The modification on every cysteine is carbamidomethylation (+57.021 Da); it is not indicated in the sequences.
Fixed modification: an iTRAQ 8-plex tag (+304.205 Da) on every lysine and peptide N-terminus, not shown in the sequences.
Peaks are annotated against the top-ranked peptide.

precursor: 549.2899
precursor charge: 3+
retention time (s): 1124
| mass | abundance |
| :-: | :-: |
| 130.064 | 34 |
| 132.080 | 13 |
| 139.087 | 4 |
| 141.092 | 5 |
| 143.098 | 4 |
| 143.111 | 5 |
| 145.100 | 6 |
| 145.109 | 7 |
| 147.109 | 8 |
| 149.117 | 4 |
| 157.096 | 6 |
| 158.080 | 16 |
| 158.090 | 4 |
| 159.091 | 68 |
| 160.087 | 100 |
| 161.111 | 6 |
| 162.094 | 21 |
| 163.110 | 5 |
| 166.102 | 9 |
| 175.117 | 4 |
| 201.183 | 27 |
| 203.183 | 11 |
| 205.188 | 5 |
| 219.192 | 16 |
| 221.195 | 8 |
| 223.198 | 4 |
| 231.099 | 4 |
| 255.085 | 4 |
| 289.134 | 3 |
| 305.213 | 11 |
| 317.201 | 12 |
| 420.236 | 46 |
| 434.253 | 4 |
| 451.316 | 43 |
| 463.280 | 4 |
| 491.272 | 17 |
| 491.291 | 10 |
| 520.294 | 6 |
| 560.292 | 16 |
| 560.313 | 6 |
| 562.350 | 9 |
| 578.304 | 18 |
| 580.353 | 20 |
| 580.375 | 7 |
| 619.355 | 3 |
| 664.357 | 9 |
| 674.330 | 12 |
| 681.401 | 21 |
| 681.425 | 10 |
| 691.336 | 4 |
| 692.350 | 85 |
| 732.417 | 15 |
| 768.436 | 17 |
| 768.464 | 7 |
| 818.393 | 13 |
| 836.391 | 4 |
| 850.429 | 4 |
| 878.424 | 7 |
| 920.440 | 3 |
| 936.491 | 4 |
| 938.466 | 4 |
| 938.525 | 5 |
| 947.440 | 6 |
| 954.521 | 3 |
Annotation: y1 +K (451.316); y2 +E (580.353); y3 +T (681.401); y4 +S (768.436); y5 +W (954.521); b1 +D (420.236); b2 +A (491.272); b3 +S (578.304); b4 +N (692.350); b5 +W (878.424); y2-H2O (562.350); y5-H2O (936.491); b3-H2O (560.292); b4-H2O (674.330); b6-H2O (947.440); a2 (463.280); a5 (850.429); imm W (159.091); intact tag (305.213)
Candidates, best first:
#1 DASNWSTEK (confidence 99%)
Mods: only the fixed ones
Theoretical neutral mass: 1644.8569 Da
Intensity explained: 47%
Source protein: Activator of 90 kDa heat shock protein ATPase homolog 1 (Ahsa1, Q8BK64)
Residues: 31-39
Organism: Mus musculus

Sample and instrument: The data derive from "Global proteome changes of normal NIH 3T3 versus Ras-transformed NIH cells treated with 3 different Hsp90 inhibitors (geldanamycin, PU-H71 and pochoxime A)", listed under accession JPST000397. The sample analysed here came from Mus musculus. Cell pellets after 24 h inhibitor or DMSO treatment; tryptic digestion, iTRAQ 8-plex labelling, peptide fractionation, LC-MS/MS on TripleTOF 5600, quantification with ProteinPilot. Sample conditions: material: cultured fibroblast cells; time: 24 h treatment; medium: DMEM with 10% fetal bovine serum; mixed in run: normal NIH-3T3 and Ras-transformed NIH-3T3 cells treated with vehicle (DMSO), geldanamycin, PU-H71 or pochoxime A. The peptides come from proteins digested with trypsin. Recorded on TripleTOF 5600.